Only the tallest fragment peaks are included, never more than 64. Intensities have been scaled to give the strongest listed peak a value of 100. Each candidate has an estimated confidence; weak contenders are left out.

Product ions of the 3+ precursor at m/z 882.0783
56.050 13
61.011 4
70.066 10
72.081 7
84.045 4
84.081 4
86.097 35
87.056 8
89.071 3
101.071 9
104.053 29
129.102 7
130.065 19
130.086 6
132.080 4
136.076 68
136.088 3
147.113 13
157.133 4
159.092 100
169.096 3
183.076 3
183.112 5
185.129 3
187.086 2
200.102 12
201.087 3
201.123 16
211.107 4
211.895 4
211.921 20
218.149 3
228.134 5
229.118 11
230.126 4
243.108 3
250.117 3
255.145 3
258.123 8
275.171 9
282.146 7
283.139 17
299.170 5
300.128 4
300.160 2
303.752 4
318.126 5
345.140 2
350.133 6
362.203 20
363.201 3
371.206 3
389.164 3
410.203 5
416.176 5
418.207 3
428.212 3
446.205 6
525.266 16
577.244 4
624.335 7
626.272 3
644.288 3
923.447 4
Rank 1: EVAQTDMPANYMWALGNQVYSGAK (confidence 90%)
Modified residues: none
Elemental formula: C116H174N30O37S2
Error: +1.3 ppm
Explained intensity: 82%
Backbone bonds with an ion: 9 of 23
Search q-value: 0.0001
Protein: Exopolysaccharide export protein/domain GumC/Wzc1 (GumC) (R53137_KAKDMLNK_00104, A0ABN9YNG7)
Position in protein: 374-397
Organism: Fructobacillus tropaeoli
Measured neutral mass: 2643.213 Da
Assigned peaks: imm. W at 159.092; imm. Y at 136.076; imm. L/I at 86.097; imm. M at 104.053; y4 at 362.203; int(PAN) at 283.139; y5 at 525.266; a2 at 201.123; y1 at 147.113; int(AQ) at 200.102; b2 at 229.118; imm. P at 70.066; imm. Q at 101.071; y3 at 275.171; imm. N at 87.056; int(WA) at 258.123; imm. V at 72.081; b3-H2O at 282.146; y6 at 624.335; y1-H2O at 129.102; int(PANY) at 446.205; y1-NH3 at 130.086; int(MW) at 318.126; int(VAQ) at 299.170; int(QV) at 228.134; b4-H2O at 410.203; int(AQTD) at 416.176; imm. E-H2O at 84.045; imm. K-NH3 at 84.081; b2-H2O at 211.107; int(PANYM) at 577.244; int(WA-CO) at 230.126; int(AL-CO) at 157.133; int(GNQ) at 300.128; b6-H2O at 626.272; int(AL) at 185.129; b4 at 428.212; y2 at 218.149; int(NQ) at 243.108; int(WAL) at 371.206; int(PA) at 169.096; int(MWA) at 389.164; b6 at 644.288; int(QTD) at 345.140

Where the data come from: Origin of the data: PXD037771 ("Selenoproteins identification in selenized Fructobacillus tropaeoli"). Origin (species): Fructobacillus tropaeoli. Conditions of this sample: strain: CRL 2034; material: cell-free extract; medium: MRSf; time: 24 h growth; extract: size-exclusion chromatography selenium peak fraction, trypsin digest. Protein digestion was performed with trypsin. Setup: Q Exactive HF, HCD.